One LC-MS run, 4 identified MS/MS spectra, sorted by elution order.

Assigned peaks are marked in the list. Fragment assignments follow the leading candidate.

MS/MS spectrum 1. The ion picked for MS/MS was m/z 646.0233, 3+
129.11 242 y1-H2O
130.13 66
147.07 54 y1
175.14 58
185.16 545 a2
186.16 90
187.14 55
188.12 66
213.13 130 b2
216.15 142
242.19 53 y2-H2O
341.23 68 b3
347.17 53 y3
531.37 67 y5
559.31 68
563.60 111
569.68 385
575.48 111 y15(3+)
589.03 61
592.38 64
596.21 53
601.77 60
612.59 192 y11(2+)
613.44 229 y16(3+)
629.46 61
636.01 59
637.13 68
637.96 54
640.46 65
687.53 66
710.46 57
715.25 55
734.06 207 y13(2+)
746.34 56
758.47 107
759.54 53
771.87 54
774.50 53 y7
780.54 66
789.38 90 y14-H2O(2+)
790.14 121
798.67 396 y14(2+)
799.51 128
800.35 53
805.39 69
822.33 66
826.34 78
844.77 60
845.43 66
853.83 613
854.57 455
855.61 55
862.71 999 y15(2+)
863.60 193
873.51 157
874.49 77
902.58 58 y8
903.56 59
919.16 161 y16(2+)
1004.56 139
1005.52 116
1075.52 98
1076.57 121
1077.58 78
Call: VIQENEHALQKDALSIK
Estimated probability: 0.99
Close rivals: none close
Precursor mass error: +2.9 ppm; Precursor neutral mass: 1935.048 Da

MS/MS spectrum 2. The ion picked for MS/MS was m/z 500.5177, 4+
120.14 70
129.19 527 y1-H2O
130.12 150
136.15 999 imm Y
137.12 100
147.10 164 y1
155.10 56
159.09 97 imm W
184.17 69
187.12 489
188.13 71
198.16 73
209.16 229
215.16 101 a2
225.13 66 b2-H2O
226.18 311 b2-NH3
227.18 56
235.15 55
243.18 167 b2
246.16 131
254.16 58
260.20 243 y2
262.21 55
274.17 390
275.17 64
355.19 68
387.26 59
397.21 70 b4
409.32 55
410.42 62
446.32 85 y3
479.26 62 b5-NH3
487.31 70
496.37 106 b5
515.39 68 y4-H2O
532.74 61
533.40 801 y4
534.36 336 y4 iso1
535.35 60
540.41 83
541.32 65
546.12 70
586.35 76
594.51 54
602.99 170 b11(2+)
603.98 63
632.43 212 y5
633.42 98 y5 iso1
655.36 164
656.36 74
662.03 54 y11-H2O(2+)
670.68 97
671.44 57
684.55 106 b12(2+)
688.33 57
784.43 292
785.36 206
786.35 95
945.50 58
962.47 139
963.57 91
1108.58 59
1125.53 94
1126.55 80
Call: NKPGVYTKVCNYVSWIK
Estimated probability: 0.90
Close rivals: none close
Precursor neutral mass: 1998.042 Da

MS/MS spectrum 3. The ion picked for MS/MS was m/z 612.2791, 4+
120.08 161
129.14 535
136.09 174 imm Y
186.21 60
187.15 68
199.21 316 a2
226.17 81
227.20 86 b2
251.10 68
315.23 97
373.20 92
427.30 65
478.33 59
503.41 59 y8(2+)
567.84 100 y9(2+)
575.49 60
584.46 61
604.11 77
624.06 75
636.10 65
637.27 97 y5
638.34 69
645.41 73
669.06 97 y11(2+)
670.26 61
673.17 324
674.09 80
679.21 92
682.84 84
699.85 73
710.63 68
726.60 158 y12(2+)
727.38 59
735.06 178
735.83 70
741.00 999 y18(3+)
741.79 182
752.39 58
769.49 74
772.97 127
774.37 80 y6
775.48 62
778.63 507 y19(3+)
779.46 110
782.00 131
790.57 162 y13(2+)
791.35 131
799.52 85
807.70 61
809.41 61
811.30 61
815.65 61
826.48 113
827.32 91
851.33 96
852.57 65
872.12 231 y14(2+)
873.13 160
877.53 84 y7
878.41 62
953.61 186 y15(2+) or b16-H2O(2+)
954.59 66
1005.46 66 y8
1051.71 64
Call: LLGEQYYKDAMEQCHNYNAR
Estimated probability: 0.90
Close rivals: none close
Precursor neutral mass: 2445.087 Da

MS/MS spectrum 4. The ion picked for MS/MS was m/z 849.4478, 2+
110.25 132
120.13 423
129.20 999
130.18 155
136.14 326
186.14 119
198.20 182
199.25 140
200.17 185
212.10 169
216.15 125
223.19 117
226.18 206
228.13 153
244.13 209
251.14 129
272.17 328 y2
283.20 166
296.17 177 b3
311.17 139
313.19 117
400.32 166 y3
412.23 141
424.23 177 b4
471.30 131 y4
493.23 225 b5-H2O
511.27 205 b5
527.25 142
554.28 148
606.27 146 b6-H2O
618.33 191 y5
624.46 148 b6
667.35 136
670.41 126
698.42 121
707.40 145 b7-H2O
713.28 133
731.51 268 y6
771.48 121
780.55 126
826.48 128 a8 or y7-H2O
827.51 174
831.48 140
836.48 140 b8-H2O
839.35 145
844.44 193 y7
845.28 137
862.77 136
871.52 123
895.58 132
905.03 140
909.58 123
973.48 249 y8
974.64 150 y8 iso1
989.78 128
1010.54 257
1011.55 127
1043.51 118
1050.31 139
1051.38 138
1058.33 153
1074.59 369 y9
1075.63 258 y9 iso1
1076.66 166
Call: (-17.03)-QALQSLTELLM(+15.99)AQPR
Estimated probability: 0.99
Close rivals: none close
Precursor mass error: -0.4 ppm; Precursor neutral mass: 1696.881 Da

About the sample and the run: The biological material was derived from Homo sapiens. Conditions of this sample: extract: on-bead tryptic digest of immunoprecipitate; method: Orbitrap Fusion. Proteolytic enzyme: trypsin. The experiment used HCD for fragmentation. Low-resolution MS/MS; allow 0.5 m/z on fragment masses.